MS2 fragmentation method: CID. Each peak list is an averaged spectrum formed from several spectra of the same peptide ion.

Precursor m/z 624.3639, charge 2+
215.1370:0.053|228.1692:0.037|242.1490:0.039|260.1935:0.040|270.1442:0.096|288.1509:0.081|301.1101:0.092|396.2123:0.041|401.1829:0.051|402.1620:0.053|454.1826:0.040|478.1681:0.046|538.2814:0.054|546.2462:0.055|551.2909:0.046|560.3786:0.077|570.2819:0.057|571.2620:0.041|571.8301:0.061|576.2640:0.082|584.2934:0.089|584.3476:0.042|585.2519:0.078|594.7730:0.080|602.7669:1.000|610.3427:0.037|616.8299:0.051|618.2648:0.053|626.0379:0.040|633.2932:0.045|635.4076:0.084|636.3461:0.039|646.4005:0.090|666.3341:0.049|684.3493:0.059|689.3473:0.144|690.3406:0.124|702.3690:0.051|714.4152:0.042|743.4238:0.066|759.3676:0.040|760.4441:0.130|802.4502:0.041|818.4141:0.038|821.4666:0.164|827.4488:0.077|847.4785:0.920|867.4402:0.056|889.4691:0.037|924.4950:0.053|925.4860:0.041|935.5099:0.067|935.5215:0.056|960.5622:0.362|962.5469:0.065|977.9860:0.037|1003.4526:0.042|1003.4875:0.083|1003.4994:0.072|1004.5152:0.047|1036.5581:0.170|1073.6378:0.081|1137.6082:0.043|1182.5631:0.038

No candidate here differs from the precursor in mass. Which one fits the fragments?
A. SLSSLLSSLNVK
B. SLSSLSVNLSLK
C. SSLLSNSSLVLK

C = SSLLSNSSLVLK. Match counts for b and y ions: 3 for A, 4 for B and 9 for C.

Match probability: 99%
Fragment annotation: 260.19 y2 | 270.14 b3-H2O | 288.15 b3 | 571.83 y11-H2O++ | 584.29 b6-H2O | 646.40 y6 | 689.35 b7 | 690.34 b7 13C | 743.42 y7-NH3 | 760.44 y7 | 847.48 y8 | 889.47 b9 | 960.56 y9 | 1073.64 y10